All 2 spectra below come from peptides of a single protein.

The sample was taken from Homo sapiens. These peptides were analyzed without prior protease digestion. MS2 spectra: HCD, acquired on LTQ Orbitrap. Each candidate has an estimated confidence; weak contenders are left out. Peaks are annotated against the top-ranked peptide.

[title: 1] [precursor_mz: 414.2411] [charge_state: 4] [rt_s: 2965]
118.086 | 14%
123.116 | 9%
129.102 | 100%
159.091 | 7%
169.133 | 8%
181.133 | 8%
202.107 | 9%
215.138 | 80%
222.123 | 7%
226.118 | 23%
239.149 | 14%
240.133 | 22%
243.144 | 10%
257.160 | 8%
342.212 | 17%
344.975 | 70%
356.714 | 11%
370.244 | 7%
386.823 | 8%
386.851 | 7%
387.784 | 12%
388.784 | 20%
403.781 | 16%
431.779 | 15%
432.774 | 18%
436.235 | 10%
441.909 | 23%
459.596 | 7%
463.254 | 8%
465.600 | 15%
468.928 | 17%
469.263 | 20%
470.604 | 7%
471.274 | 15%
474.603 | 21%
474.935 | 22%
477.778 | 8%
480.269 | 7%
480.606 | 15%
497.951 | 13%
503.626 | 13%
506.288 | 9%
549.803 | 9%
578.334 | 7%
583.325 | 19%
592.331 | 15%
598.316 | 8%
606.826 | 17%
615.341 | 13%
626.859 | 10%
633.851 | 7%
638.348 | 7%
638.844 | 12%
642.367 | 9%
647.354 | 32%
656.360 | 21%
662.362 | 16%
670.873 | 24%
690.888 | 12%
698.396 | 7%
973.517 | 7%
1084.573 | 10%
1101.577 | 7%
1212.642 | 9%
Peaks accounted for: 118.086: y1 +V, 215.138: y2 +P, 257.160: b2 +KQ, 370.244: b3 +I, 356.714: b5^2 +WR, 477.778: b7^2 +IE, 506.288: b8^2 +G, 549.803: b9^2 +S, 1212.642: b10 +N, 606.826: b10^2, 670.873: b11^2 +K, 480.606: b12^3 +V, 463.254: y9-17^2, 633.851: y11-18^2, 690.888: y12-17^2, 239.149: b2-18, 240.133: b2-17, 469.263: b7-17^2, 598.316: b10-17^2, 662.362: b11-17^2, 342.212: internal NKV, 159.091: imm W
Peptide call: KQIWRIEGSNKVPV - very strong, 99%

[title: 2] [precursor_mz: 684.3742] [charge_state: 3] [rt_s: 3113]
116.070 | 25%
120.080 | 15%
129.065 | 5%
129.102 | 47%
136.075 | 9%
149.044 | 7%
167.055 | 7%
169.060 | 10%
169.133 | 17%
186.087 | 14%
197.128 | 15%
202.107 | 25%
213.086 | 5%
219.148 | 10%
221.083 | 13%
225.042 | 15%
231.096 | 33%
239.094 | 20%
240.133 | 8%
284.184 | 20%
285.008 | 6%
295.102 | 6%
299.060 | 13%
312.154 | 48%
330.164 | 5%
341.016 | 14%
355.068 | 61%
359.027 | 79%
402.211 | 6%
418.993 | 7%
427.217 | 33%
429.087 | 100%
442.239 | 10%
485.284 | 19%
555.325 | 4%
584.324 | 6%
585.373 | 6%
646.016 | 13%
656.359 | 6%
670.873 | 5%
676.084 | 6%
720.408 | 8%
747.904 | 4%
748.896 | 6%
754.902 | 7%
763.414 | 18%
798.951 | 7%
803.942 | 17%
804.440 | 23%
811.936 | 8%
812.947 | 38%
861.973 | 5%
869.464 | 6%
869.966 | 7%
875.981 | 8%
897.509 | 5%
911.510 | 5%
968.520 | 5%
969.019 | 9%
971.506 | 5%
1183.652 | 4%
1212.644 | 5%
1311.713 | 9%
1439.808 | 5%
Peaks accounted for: 116.070: y1 +P, 231.096: y2 +D, 330.164: y3 +V, 427.217: y4 +P, 748.896: y13^2, 869.464: y15^2 +QI, 186.087: b2 +GQ, 442.239: b4 +KQ, 555.325: b5 +I, 897.509: b7 +WR, 763.414: b13^2, 812.947: b14^2 +V, 968.520: b17^2 +PVD, 213.086: y2-18, 312.154: y3-18, 169.060: b2-17, 754.902: b13-17^2, 803.942: b14-18^2, 804.440: b14-17^2, 869.966: y15^2 M+1, 969.019: b17^2 M+1
Peptide call: GQKQIWRIEGSNKVPVDP - very strong, 99%

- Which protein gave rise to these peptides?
  Gelsolin (GSN, P06396).

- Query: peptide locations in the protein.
  GQKQIWRIEGSNKVPVDP (445-462), KQIWRIEGSNKVPV (447-460).

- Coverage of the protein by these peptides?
  They cover 18 of 782 residues (2%).